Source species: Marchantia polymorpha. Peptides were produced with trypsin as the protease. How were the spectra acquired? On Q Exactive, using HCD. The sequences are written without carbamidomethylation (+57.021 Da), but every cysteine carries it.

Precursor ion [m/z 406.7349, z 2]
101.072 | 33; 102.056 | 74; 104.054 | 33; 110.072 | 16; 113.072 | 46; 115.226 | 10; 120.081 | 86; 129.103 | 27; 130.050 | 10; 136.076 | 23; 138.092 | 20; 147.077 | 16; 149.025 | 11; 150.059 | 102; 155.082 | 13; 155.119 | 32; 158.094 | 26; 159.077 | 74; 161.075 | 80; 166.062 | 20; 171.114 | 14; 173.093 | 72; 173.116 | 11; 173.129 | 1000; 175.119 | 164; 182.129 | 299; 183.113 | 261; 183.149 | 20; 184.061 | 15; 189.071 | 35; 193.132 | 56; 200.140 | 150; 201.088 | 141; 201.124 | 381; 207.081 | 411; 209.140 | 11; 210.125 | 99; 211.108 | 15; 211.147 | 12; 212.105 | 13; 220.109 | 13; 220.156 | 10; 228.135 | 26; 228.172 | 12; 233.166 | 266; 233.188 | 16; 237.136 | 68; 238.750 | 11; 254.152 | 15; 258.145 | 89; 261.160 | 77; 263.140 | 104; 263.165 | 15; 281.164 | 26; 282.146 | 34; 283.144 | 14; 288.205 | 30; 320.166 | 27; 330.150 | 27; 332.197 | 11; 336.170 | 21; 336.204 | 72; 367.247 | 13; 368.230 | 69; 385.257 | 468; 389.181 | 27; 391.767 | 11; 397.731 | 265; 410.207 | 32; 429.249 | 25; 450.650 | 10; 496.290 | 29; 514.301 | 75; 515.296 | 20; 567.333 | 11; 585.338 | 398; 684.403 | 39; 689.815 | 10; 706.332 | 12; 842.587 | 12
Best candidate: QVAEPLR
Confidence: 0.99
Modified residues: none
Elemental formula: C35H61N11O11
Monoisotopic mass: 811.4552 Da
Mass error: +0.1 ppm
Matched intensity: 32%
Peptide ends: one end was not made by the enzyme
Order not fixed by the main ion series: none
Interpreted peaks:
175.119 y(1)
288.205 y(2)
385.257 y(3)
514.301 y(4)
585.338 y(5)
684.403 y(6)
228.135 b(2)
158.094 y(1)-NH3
367.247 y(3)-H2O
368.230 y(3)-NH3
496.290 y(4)-H2O
210.125 b(2)-H2O
211.108 b(2)-NH3
281.164 b(3)-H2O
282.146 b(3)-NH3
410.207 b(4)-H2O
101.072 a(1)
200.140 a(2)
397.731 precursor-H2O(2+)
102.056 imm E